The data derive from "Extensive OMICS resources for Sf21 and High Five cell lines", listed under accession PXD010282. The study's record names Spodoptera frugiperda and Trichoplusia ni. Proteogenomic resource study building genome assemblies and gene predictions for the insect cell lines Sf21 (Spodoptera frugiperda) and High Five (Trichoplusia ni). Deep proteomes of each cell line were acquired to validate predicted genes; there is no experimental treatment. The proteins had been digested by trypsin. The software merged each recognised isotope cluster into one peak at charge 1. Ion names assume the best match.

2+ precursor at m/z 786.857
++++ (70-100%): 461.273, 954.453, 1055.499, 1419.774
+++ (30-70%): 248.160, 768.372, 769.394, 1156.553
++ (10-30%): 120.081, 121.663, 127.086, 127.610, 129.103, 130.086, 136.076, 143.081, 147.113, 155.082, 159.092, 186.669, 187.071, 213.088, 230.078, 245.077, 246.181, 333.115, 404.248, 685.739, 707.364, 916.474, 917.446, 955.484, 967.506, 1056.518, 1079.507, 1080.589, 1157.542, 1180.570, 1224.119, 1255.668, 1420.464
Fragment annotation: y1 +K at 147.113, y2 +T at 248.160, y6 at 769.394, y7 +F at 916.474, y8 +Y at 1079.507, y9 +T at 1180.570, y1-H2O at 129.103, y1-NH3 at 130.086, imm F at 120.081, imm Y at 136.076
Suggested sequence: STGM(+15.99)TYFLNMYTK, 99%
Mods: oxidation on M4; Elemental formula: C70H105N15O22S2; Matched intensity: 24%; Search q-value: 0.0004; Order not shown by the fragments: S1-M4, L8-Y11